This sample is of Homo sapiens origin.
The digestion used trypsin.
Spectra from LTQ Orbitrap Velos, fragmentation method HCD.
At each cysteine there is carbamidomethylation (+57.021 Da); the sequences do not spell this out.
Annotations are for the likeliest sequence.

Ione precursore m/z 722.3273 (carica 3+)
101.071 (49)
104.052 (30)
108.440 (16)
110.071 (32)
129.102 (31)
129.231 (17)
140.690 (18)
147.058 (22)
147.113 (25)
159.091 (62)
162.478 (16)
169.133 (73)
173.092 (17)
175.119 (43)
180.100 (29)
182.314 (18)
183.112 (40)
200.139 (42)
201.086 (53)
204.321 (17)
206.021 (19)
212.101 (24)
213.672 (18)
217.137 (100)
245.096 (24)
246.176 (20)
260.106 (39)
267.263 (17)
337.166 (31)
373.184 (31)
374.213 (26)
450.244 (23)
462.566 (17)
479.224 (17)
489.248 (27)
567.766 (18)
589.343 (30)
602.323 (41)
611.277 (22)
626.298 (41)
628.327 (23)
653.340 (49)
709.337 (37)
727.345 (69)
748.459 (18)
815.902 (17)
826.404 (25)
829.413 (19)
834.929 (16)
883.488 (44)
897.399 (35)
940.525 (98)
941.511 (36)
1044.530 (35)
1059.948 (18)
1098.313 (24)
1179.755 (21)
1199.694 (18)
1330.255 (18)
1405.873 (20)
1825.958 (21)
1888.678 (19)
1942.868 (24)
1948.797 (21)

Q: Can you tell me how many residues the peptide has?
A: 18 residues.

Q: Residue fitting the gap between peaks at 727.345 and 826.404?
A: Gap 99.059: valine (V), residue mass 99.068.

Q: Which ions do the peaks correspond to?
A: 175.119 -> y(1) | 374.213 -> y(3) | 489.248 -> y(4) | 626.298 -> y(5) | 727.345 -> y(6) | 826.404 -> y(7) | 611.277 -> y(10)++ | 373.184 -> b(3) | 829.413 -> b(7) | 709.337 -> y(6)-H2O | 217.137 -> a(2) | 101.071 -> Q immonium | 104.052 -> M immonium | 110.071 -> H immonium | 159.091 -> W immonium

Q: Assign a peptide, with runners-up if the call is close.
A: IMQVNGWDM[+15.9949]TM[+15.9949]VTHDQAR - 0.95

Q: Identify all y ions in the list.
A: y1, y3, y4, y5, y6, y7 and y10.